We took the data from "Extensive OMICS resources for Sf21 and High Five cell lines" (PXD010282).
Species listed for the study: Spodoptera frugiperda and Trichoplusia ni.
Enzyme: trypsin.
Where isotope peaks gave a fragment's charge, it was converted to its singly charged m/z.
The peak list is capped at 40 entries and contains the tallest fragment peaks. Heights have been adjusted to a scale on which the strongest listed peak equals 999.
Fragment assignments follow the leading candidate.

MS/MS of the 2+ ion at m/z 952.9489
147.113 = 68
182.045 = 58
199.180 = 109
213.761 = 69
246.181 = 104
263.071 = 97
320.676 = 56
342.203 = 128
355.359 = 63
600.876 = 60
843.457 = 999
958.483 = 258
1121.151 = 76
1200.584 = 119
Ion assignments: y1+ (147.113), a2+ (199.180), y2+ (246.181), int. DM(+15.99) (263.071), b3+ (342.203), y8+ (843.457), y9+ (958.483), y11+ (1200.584)
Likeliest peptide: ILDM(+15.99)SENQDPANDTVVK (90%)
Mods: oxidation on M4 | Molecular formula: C78H129N21O32S | Precursor error: -0.0 ppm | Intensity explained: 83% | Cleavages seen: 6 of 16 | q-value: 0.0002 | From protein: Chromodomain-helicase-DNA-binding protein 7 (LOC113501251, A0A7E5WBN9) | Species: Trichoplusia ni